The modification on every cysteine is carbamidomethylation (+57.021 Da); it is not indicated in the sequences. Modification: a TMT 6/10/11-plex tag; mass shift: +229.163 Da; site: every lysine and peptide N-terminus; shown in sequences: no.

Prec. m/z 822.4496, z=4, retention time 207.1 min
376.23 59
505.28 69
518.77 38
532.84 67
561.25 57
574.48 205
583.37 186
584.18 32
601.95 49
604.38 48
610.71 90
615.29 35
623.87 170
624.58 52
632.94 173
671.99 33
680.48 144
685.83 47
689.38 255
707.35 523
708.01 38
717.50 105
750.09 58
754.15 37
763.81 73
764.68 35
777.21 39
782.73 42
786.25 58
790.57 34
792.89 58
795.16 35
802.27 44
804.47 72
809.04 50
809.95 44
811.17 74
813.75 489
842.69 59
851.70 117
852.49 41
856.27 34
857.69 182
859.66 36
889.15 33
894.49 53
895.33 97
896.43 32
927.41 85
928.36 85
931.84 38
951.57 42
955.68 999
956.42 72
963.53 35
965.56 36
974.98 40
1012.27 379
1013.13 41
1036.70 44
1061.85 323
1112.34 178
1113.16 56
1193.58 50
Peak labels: 376.23 (y(1) +K); 505.28 (y(2) +E); 604.38 (y(3) +V); 717.50 (y(4) +L); 842.69 (y(12)^2); 955.68 (y(14)^2 +PE); 1012.27 (y(15)^2 +L); 1061.85 (y(16)^2 +V); 1112.34 (y(17)^2 +T); 927.41 (b(6)); 583.37 (b(8)^2 +HT); 632.94 (b(9)^2 +V); 689.38 (b(10)^2 +L); 894.49 (b(14)^2); 857.69 (b(20)^3); 895.33 (b(21)^3 +L); 928.36 (b(22)^3 +V); 574.48 (b(8)-H2O^2); 680.48 (b(10)-H2O^2)
Possible identities:
#1 TFAYTNHTVLPEALERWPVDLVEK (prob. 0.99)
Precursor mass error: -3.4 ppm
Matched intensity: 53%
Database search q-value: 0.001
Neutral mass: 3285.769 Da

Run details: Origin (species): Rattus norvegicus. Protease used: trypsin. MS2 spectra: CID, acquired on Orbitrap Fusion Lumos. MS2 resolution: low (0.5 m/z tolerance).